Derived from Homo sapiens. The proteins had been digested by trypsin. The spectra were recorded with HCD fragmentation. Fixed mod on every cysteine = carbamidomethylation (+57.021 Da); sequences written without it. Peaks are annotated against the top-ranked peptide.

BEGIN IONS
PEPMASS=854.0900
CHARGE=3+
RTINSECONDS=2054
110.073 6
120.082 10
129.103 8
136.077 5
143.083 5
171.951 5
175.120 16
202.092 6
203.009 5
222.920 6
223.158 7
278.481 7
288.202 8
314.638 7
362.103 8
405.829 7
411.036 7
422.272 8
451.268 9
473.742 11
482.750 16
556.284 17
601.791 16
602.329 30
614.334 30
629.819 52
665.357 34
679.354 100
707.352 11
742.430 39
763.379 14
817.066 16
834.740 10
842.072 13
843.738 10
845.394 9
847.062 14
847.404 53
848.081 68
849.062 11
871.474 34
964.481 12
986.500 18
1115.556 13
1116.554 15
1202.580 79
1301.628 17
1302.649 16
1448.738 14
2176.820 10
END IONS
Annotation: 175.120 -> y1; 288.202 -> y2; 451.268 -> y3; 614.334 -> y4; 742.430 -> y5; 871.474 -> y6; 986.500 -> y7; 1115.556 -> y8; 1202.580 -> y9; 601.791 -> y9 2+; 1301.628 -> y10; 1448.738 -> y11; 845.394 -> b14 2+; 848.081 -> parent-H2O 3+; 110.073 -> immonium H; 120.082 -> immonium F; 136.077 -> immonium Y; 1116.554 -> y8 isotope
Shortlist:
- (ac)-AAEEKHKEFFVSEDEKYYLR: high, 98%
Modified residues: acetylation on the N-terminus
Elemental formula: C117H170N28O37
Calculated mass: 2559.2282 Da
Matched intensity: 43%
Backbone bonds with an ion: 11 of 19
Protein's organism: Homo sapiens
Observed mass: 2559.248 Da